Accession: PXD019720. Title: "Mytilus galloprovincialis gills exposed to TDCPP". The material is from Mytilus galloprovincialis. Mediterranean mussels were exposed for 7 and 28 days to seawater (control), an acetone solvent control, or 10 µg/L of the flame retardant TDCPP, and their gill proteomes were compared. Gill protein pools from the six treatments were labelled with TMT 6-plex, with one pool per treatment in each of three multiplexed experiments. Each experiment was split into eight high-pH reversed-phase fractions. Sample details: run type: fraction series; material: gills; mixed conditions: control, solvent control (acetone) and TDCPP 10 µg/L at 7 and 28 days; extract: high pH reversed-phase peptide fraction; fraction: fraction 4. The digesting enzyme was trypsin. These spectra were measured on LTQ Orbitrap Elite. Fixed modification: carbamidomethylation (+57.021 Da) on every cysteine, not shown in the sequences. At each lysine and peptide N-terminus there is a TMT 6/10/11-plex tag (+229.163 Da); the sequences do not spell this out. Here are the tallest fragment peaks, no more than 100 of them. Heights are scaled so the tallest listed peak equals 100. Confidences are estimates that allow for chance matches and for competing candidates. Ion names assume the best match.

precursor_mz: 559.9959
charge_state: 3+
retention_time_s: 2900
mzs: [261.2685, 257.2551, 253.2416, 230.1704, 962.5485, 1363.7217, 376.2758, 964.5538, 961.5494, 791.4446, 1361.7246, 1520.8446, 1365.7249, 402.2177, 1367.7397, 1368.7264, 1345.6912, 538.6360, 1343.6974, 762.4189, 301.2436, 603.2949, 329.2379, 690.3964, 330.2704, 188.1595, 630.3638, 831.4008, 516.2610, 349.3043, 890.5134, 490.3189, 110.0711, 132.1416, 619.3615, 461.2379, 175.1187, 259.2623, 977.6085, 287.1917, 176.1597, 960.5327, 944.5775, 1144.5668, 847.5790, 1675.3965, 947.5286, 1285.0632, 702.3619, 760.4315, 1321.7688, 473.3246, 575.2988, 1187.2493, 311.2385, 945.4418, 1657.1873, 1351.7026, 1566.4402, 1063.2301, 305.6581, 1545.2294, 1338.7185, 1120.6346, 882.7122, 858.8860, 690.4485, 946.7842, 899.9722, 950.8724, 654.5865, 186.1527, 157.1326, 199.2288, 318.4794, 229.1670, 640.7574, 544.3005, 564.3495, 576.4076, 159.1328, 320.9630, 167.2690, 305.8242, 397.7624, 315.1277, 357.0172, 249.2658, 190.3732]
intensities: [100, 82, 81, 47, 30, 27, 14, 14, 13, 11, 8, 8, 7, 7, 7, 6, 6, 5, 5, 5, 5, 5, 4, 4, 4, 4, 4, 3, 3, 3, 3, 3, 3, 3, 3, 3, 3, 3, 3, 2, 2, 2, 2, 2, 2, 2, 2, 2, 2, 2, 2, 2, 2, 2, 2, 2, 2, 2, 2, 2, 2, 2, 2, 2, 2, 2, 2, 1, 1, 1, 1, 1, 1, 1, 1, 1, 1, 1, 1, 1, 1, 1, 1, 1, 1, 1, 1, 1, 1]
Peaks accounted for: tag ion (230.1704); y1 (376.2758); b2 (402.2177); b4 (603.2949); y7-NH3++ (630.3638); b6 (831.4008); b3 (516.2610); b1 (287.1917); y3 (847.5790); b5 (702.3619); a4 (575.2988); b7 (945.4418)
Putative peptide: GDNSVENKK 90%
Modified residues: only the fixed ones | Chemical formula: C63[13C]12H127N16[15N]3O23 | Calculated monoisotopic mass: 1676.9666 Da | Mass error: -0.4 ppm | Intensity explained: 15% | Protein match: Rieske domain-containing protein (MGAL_10B086507, A0A8B6CDT6) | Measured neutral mass: 1676.966 Da | Stretches of unproven order: none